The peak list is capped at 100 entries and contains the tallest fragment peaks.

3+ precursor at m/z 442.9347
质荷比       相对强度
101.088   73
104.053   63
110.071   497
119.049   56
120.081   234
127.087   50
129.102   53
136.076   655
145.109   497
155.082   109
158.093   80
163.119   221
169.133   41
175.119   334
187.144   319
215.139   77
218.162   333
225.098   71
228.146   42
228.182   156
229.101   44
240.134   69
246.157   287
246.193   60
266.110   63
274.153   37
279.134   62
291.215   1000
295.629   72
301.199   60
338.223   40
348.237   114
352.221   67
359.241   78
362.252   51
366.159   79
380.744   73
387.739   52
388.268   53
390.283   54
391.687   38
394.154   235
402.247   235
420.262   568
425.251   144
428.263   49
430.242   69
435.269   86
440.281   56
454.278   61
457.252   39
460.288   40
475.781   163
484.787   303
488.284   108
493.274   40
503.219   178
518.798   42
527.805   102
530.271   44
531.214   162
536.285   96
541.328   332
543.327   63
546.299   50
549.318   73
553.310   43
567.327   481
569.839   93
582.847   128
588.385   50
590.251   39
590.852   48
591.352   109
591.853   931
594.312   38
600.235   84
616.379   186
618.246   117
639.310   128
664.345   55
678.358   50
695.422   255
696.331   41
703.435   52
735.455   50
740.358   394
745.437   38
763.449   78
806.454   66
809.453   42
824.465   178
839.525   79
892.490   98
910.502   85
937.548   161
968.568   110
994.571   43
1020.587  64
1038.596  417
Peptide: [+144.1021]-TIEK[+144.1021]FEK[+144.1021]
Conf.: 0.90
Mods: an iTRAQ 4-plex tag on the N-terminus, an iTRAQ 4-plex tag on K4 and an iTRAQ 4-plex tag on K7
Elemental formula: C53[13C]9H103N12[15N]3O16
Error: -7.3 ppm
Share of listed intensity explained: 35%
Backbone bonds with an ion: 6 of 6
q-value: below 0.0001
Measured neutral mass: 1325.782 Da
Stretches of unproven order: none
Ion assignments: 291.215 y1, 420.262 y2, 567.327 y3, 839.525 y4, 968.568 y5, 484.787 y5^2, 541.328 y6^2, 246.157 b1, 359.241 b2, 488.284 b3, 380.744 b4^2, 454.278 b5^2, 518.798 b6^2, 402.247 y2-18, 549.318 y3-18, 475.781 y5-18^2, 218.162 a1, 460.288 a3, 678.358 internal EK[+144.1021]FE, 120.081 imm(F), 145.109 intact tag

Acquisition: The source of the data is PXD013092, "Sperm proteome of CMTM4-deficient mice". Sample from Mus musculus. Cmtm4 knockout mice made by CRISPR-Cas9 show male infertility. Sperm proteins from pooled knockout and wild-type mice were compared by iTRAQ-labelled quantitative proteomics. The sample: material: sperm; itraq mix: Cmtm4 knockout and wild type. Proteins were proteolysed with trypsin. Recorded on Q Exactive.